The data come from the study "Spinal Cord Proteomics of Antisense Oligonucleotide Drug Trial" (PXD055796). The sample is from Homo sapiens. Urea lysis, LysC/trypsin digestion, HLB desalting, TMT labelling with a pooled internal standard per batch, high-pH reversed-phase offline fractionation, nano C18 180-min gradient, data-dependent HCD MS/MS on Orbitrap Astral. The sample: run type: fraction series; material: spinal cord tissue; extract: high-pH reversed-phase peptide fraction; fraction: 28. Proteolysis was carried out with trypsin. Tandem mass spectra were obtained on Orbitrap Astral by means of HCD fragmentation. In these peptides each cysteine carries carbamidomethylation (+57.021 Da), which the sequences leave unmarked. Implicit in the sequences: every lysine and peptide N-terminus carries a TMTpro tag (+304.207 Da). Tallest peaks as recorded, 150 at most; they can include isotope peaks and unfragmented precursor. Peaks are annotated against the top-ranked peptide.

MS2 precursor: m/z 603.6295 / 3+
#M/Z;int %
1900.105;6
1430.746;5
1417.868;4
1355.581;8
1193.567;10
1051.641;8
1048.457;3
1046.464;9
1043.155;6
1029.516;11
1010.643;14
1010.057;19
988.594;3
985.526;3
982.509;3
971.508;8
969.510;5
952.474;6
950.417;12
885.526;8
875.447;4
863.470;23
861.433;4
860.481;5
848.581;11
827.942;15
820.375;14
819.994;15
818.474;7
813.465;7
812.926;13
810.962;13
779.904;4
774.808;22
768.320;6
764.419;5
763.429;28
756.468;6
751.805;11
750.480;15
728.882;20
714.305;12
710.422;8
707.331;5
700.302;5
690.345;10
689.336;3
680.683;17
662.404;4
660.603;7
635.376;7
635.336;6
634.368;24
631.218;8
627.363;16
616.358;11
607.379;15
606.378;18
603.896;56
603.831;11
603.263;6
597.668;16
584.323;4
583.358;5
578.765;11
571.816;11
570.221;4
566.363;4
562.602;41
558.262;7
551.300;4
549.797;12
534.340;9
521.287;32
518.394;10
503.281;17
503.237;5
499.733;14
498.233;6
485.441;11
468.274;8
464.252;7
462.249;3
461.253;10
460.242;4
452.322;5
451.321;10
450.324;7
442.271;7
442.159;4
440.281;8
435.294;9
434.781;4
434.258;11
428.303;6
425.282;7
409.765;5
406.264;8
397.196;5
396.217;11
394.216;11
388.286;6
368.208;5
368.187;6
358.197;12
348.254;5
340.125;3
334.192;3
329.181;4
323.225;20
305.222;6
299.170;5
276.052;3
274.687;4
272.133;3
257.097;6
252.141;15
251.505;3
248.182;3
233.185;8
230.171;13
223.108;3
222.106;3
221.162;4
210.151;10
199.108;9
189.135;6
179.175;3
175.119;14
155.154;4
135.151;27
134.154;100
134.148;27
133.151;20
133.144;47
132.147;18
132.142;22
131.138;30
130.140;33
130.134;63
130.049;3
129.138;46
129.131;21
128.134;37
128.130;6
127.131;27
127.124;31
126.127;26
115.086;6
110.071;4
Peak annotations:
126.127 → reporter ion
127.124 → reporter ion
127.131 → reporter ion
128.130 → reporter ion
128.134 → reporter ion
129.131 → reporter ion
129.138 → reporter ion
130.134 → reporter ion
130.140 → reporter ion
131.138 → reporter ion
132.142 → reporter ion
132.147 → reporter ion
133.144 → reporter ion
133.151 → reporter ion
134.148 → reporter ion
134.154 → reporter ion
135.151 → reporter ion
175.119 → y1
406.264 → a1
434.258 → b1
461.253 → y4
503.281 → b2-H2O
521.287 → b2
558.262 → y5-NH3
606.378 → a3
616.358 → b3-H2O
634.368 → b3
635.376 → b3 iso1
689.336 → y6
763.429 → b4
820.375 → y7
860.481 → b5
971.508 → b6-H2O
1046.464 → y9
Best match: ESLEPEMNNQASR, almost certain, 99%
Mods: only the fixed ones
Formula: C67[13C]7H122N20[15N]2O28S
Calculated monoisotopic mass: 1807.8695 Da
Mass error: -1.6 ppm
Explained intensity: 45%
Cleavages seen: 9 of 12
Species: Homo sapiens
Precursor neutral mass: 1807.867 Da
Order taken from the database: Q10-S12